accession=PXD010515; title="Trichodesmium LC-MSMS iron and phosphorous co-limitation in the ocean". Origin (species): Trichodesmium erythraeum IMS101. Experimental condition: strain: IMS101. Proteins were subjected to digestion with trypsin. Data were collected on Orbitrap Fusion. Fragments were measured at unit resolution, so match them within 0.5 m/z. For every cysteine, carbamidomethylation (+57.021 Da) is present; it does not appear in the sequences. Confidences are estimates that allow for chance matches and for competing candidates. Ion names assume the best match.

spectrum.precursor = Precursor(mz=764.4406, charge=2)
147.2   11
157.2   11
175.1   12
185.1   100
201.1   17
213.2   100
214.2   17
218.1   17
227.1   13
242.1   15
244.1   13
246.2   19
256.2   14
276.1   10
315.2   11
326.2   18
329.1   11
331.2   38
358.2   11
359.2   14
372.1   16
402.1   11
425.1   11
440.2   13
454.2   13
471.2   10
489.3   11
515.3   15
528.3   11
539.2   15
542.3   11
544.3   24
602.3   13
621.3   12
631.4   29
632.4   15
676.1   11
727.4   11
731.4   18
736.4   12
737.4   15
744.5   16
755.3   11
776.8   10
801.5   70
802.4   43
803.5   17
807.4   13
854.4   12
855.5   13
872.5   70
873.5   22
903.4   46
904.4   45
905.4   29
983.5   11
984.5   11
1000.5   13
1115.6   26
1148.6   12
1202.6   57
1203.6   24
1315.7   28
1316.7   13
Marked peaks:
147.2,y1
218.1,y2
331.2,y3
544.3,y5
631.4,y6
744.5,y7
801.5,y8
872.5,y9
1000.5,y10
1115.6,y11
1202.6,y12
1315.7,y13
213.2,b2
326.2,b3
528.3,b5
727.4,b7
201.1,y2-NH3
855.5,y9-NH3
983.5,y10-NH3
185.1,a2
755.3,prec-H2O++
632.4,y6 M+1
802.4,y8 M+1
873.5,y9 M+1
1203.6,y12 M+1
1316.7,y13 M+1
Assignment: IVISDQAGLSNVLAK
ID confidence: confident
Close rivals: nothing close
Modifications: none
Monoisotopic mass: 1526.8668 Da
Error: -0.1 ppm
Bond coverage: 12 of 14
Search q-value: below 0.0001
Source protein: Citramalate synthase (Tery_0286, Q119Q8)
Protein's organism: Trichodesmium erythraeum
Neutral mass: 1526.867 Da